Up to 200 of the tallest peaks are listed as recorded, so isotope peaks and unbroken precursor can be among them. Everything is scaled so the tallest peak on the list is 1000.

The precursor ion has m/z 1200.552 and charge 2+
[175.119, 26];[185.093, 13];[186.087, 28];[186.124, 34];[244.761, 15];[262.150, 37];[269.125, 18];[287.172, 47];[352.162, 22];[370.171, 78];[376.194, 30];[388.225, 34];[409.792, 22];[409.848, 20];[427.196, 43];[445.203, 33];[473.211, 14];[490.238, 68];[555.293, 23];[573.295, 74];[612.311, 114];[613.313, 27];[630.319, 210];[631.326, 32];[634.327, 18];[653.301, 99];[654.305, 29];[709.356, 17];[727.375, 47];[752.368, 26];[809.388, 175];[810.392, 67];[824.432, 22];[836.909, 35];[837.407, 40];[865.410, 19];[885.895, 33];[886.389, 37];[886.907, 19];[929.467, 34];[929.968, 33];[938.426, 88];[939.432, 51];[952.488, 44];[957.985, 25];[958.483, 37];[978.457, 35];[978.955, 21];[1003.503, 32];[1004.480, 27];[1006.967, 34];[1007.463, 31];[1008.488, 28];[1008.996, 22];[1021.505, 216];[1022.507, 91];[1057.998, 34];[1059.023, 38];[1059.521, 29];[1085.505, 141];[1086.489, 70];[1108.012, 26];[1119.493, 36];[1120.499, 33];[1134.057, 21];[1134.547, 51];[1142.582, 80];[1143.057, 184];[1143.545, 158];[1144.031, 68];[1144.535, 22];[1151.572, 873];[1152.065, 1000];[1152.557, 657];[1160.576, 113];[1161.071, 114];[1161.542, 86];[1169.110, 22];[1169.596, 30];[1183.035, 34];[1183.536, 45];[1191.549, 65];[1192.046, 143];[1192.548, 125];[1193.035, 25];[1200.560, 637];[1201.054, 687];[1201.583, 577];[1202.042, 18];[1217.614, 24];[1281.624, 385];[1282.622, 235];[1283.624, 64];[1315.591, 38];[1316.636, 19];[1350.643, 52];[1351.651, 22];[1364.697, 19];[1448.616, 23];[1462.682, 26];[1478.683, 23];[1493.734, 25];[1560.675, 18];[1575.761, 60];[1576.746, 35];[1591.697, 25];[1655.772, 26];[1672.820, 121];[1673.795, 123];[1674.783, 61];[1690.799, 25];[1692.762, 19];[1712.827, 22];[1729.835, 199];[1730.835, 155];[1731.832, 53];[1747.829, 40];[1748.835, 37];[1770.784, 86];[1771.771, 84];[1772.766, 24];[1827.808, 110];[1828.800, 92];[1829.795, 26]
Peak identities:
y1+ +R: 175.119
y2+ +S: 262.150
y3+ +N: 376.194
y4+ +N: 490.238
y5+ +Y: 653.301
y6+ +V: 752.368
y7+ +G: 809.388
y8+ +E: 938.426
y9+ +F: 1085.505
y11+ +PV: 1281.624
y12+ +S[Phospho]: 1448.616
y15+ +PPQ: 1770.784
y15++: 885.895
y16+ +G: 1827.808
y17++ +K: 978.457
y18++ +G: 1006.967
y20++ +TT: 1108.012
b2+ +GQ: 186.087
b5+ +TTG: 445.203
b6+ +K: 573.295
b7+ +G: 630.319
b8+ +P: 727.375
b9+ +P: 824.432
b10+ +Q: 952.488
b11+ +S[Phospho]: 1119.493
b13+ +PV: 1315.591
b14+ +F: 1462.682
b15+ +E: 1591.697
b17+ +GV: 1747.829
y4-NH3+: 473.211
y12-H3PO4+: 1350.643
y13-H3PO4+: 1478.683
y14-H3PO4+: 1575.761
y15-H3PO4+: 1672.820
y15-H3PO4++: 836.909
y16-H3PO4+: 1729.835
y17-H3PO4++: 929.467
y18-H3PO4++: 957.985
y19-H3PO4++: 1008.488
y20-H3PO4++: 1059.023
b3-H2O+: 269.125
b4-H2O+: 370.171
b5-H2O+: 427.196
b6-H2O+: 555.293
b7-H2O+: 612.311
b8-H2O+: 709.356
b11-H3PO4+: 1021.505
b13-H3PO4+: 1217.614
b14-H3PO4+: 1364.697
b15-H3PO4+: 1493.734
b17-H2O++: 865.410
precursor-H3PO4++: 1151.572
precursor-H2O++: 1191.549
precursor-NH3++: 1192.046
precursor++: 1200.560
GK internal: 186.124
TGK internal: 287.172
b7-H2O+ M+1: 613.313
b7+ M+1: 631.326
y5+ M+1: 654.305
y7+ M+1: 810.392
y15-H3PO4++ M+1: 837.407
y15++ M+1: 886.389
y17-H3PO4++ M+1: 929.968
y8+ M+1: 939.432
y18-H3PO4++ M+1: 958.483
y17++ M+1: 978.955
y18++ M+1: 1007.463
y19-H3PO4++ M+1: 1008.996
b11-H3PO4+ M+1: 1022.507
y20-H3PO4++ M+1: 1059.521
b11+ M+1: 1120.499
precursor-H3PO4++ M+1: 1152.065
precursor-H3PO4++ M+2: 1152.557
precursor-NH3++ M+1: 1192.548
precursor++ M+1: 1201.054
y11+ M+1: 1282.622
y11+ M+2: 1283.624
y12-H3PO4+ M+1: 1351.651
y16-H3PO4+ M+1: 1730.835
y16-H3PO4+ M+2: 1731.832
b17+ M+1: 1748.835
y16+ M+1: 1828.800
y16+ M+2: 1829.795
Peptide: GQTTGKGPPQS[Phospho]PVFEGVYNNSR (99%)
Bond coverage: 18 of 21
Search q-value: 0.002
Protein: Ataxin-2-like protein (Atxn2l, Q7TQH0)
Residues: 99-120
Species: Mus musculus
Precursor neutral mass: 2399.089 Da

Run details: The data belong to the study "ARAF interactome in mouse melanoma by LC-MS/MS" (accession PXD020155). Sample from Mus musculus. Sample details: strain: NRAS-mutated mouse melanoma cells; material: cultured melanoma cells; medium: HAM F-12 with 10% fetal bovine serum; extract: anti-ARAF immunoprecipitation, on-bead tryptic digest. The peptides result from digestion with trypsin. The spectra come from Q Exactive HF-X, and fragmentation was by HCD.